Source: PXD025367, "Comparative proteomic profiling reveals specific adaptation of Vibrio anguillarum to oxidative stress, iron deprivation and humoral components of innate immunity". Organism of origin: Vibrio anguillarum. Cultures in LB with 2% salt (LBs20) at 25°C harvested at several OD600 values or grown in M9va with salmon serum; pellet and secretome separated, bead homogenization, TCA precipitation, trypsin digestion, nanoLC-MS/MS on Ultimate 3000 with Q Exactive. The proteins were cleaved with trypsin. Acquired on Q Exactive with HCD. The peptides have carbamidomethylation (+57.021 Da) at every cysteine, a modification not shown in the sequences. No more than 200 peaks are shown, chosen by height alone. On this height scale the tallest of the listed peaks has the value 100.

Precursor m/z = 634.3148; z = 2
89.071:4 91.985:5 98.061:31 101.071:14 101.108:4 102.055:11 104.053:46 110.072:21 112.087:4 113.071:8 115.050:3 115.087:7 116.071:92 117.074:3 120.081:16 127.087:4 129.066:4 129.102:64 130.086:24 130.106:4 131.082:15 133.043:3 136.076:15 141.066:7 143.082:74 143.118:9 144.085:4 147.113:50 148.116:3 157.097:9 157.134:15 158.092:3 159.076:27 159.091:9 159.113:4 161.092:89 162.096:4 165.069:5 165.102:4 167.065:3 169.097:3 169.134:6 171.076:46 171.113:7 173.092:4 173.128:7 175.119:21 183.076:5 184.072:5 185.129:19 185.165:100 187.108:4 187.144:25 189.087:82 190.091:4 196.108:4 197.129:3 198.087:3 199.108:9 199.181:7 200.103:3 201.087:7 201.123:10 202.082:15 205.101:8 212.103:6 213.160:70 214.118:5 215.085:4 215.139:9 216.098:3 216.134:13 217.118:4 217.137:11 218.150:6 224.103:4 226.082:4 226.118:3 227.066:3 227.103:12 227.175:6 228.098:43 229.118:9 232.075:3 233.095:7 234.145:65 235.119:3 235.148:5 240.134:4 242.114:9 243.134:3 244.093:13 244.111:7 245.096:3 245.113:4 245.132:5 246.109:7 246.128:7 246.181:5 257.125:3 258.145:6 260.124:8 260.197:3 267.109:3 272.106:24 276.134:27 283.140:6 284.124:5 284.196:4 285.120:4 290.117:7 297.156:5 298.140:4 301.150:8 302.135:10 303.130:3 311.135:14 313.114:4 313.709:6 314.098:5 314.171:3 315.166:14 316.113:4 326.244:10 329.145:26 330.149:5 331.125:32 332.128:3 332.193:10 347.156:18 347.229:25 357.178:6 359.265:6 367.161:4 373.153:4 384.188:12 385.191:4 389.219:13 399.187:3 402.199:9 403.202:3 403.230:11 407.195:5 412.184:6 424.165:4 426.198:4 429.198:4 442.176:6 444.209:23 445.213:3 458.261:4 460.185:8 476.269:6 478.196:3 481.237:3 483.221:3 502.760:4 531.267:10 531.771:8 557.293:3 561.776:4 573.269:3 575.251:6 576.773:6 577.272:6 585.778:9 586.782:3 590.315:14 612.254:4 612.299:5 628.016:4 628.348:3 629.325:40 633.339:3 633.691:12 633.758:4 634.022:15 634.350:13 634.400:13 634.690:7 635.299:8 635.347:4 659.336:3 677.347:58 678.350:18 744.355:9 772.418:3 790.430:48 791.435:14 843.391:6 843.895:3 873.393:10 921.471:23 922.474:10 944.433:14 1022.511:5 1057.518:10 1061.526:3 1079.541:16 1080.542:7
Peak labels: 147.113 is y1, 234.145 is y2, 347.229 is y3, 476.269 is y4, 590.315 is y5, 677.347 is y6, 790.430 is y7, 921.471 is y8, 1022.511 is y9, 1079.541 is y10, 189.087 is b2, 246.109 is b3, 347.156 is b4, 478.196 is b5, 129.102 is y1-H2O, 130.086 is y1-NH3, 216.134 is y2-H2O, 217.118 is y2-NH3, 458.261 is y4-H2O, 659.336 is y6-H2O, 772.418 is y7-H2O, 502.760 is y9-H2O^2+, 1061.526 is y10-H2O, 531.267 is y10-H2O^2+, 171.076 is b2-H2O, 228.098 is b3-H2O, 329.145 is b4-H2O, 460.185 is b5-H2O, 573.269 is b6-H2O, 161.092 is a2, 242.114 is internal TGT-H2O, 260.124 is internal TGT, 272.106 is internal GTM-H2O, 290.117 is internal GTM, 297.156 is internal LSN-H2O, 313.114 is internal SNE-H2O, 315.166 is internal LSN, 331.125 is internal SNE, 357.178 is internal NEI, 403.202 is internal GTML, 444.209 is internal LSNE, 101.108 is immonium K, 102.055 is immonium E, 104.053 is immonium M, 130.106 is y1-H2O M+1, 148.116 is y1 M+1, 162.096 is a2 M+1, 190.091 is b2 M+1, 235.148 is y2 M+1, 330.149 is b4-H2O M+1, 332.128 is internal SNE M+1, 445.213 is internal LSNE M+1, 531.771 is y10-H2O^2+ M+1, 678.350 is y6 M+1, 791.435 is y7 M+1, 922.474 is y8 M+1, 1080.542 is y10 M+1
Top candidate: STGTMLSNEISK - 99%
PTMs: none | Calculated mass: 1266.6126 Da | Precursor error: +2.0 ppm | Intensity explained: 43% | Bond coverage: 10 of 11 | Precursor neutral mass: 1266.615 Da | Residues whose order the peaks leave open: S1-T2